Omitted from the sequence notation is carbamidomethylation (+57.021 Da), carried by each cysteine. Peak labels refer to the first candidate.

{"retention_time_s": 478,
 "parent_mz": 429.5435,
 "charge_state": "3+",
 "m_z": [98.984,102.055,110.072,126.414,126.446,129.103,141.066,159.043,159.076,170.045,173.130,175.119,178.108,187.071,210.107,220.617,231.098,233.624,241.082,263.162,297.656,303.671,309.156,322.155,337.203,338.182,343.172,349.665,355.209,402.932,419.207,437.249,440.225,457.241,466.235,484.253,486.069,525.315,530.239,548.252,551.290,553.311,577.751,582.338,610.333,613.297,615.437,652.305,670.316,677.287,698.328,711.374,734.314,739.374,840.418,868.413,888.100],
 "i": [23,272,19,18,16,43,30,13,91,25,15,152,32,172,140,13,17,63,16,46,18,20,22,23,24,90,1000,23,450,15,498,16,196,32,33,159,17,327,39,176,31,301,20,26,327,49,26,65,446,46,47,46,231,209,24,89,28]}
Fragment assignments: 175.119 (y1), 322.155 (y2), 419.207 (y3), 210.107 (y3++), 548.252 (y4), 677.287 (y5), 734.314 (y6), 343.172 (b3), 440.225 (b4), 220.617 (b4++), 553.311 (b5), 610.333 (b6), 739.374 (b7), 868.413 (b8), 355.209 (y3-CH4SO), 178.108 (y3-CH4SO++), 484.253 (y4-CH4SO), 530.239 (y4-H2O), 613.297 (y5-CH4SO), 670.316 (y6-CH4SO), 525.315 (a5), 582.338 (a6), 711.374 (a7), 840.418 (a8), 159.076 (internal EG-CO), 187.071 (internal EG), 102.055 (E immonium)
Likeliest peptide: REGPIGEEPM[+15.9949]R
Estimated confidence: 99%
Not ruled out: n/a
Modifications: oxidation on M10 | Chemical formula: C52H87N17O19S | Mass error: +0.1 ppm | Share of listed intensity explained: 86% | Bond coverage: 8 of 10 | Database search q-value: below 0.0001 | Protein match: Elongation factor 2 (SMACR_00852, A0A8S9A7J5) | Protein positions: 673-683 | Taxon: Sordaria macrospora | Measured neutral mass: 1285.609 Da | Specificity: one end was not made by the enzyme | Stretches of unproven order: R1-G3

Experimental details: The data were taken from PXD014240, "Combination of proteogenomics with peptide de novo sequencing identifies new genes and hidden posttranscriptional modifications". organism=Sordaria macrospora. The sample: strain: R19027 (wild type); genotype: wild type; genome: PRJNA391581; material: mycelium; time: 7 days; medium: BMM liquid medium; method: trypsin digestion, pH 8. Protease for the digest: trypsin.